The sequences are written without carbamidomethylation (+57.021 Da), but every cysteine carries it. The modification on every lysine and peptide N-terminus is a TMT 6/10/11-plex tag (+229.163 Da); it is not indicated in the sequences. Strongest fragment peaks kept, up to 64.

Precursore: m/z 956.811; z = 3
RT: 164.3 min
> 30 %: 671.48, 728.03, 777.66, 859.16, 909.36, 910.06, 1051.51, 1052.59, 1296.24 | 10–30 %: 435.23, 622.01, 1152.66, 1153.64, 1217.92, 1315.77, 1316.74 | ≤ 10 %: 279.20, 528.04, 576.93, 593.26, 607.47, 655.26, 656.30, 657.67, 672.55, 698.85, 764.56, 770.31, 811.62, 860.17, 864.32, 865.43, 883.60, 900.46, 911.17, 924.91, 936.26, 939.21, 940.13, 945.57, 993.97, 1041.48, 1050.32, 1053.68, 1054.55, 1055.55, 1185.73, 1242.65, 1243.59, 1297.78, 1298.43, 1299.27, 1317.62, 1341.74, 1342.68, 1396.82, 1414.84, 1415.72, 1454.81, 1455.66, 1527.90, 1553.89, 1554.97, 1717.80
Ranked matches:
1. YVDGFQDMGVLVYTPAIDGYRPY [99%]
Modified residues: only the fixed ones
Matched intensity: 71%
Source protein: Enhancer of rudimentary (PAPYR_3460, A0ABQ8URT9)
Protein positions: 74-96
Species: Paratrimastix pyriformis
Measured neutral mass: 2867.411 Da
Termini: one end was not made by the enzyme
Peaks accounted for: y2 279.20, y3 435.23, y10^2 576.93, b3 607.47, b9^2 622.01, y5 655.26, y5 iso1 656.30, b10^2 671.48, b11^2 728.03, y13^2 764.56, y6 770.31, b12^2 777.66, b5 811.62, b13^2 859.16, y7 883.60, b14^2 909.36, b17^2 1050.32, y9 1051.51, y9 iso1 1052.59, b7 1054.55, b7 iso1 1055.55, y10 1152.66, b8 1185.73, b20^2 1217.92, b9 1242.65, b9 iso1 1243.59, y11-H2O 1297.78, y11 1315.77, y11 iso1 1316.74, b10 1341.74, y12-H2O 1396.82, y12 1414.84, y12 iso1 1415.72, b11 1454.81, b11 iso1 1455.66, y13 1527.90, b12 1553.89

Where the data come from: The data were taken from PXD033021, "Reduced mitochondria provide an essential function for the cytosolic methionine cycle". The material is from Paratrimastix pyriformis. The proteins had been digested by trypsin. Fragment spectra were generated by CID and measured on Orbitrap Fusion. Fragment tolerance: 0.5 m/z.